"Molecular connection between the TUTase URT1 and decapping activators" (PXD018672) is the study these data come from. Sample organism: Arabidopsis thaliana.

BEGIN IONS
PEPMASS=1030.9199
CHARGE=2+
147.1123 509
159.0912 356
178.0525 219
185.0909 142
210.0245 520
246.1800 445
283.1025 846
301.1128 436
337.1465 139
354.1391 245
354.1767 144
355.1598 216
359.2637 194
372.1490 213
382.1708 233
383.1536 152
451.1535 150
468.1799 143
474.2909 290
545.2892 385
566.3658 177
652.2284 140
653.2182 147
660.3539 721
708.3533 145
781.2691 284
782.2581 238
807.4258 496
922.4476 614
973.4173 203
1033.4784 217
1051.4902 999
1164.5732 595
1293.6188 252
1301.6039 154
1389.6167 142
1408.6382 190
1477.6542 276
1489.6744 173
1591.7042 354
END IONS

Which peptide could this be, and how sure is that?
EGNANS[Phospho]DEIEDFGEDIVK (high, 99%)

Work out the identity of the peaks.
y1 +K (147.1123), y2 +V (246.1800), y3 +I (359.2637), y4 +D (474.2909), y6 +GE (660.3539), y7 +F (807.4258), y8 +D (922.4476), y9 +E (1051.4902), y10 +I (1164.5732), y11 +E (1293.6188), y12 +D (1408.6382), b3 +EGN (301.1128), b4 +A (372.1490), y9-H2O (1033.4784), y13-H3PO4 (1477.6542), y14-H3PO4 (1591.7042), b3-H2O (283.1025), b4-H2O (354.1391), b5-H2O (468.1799)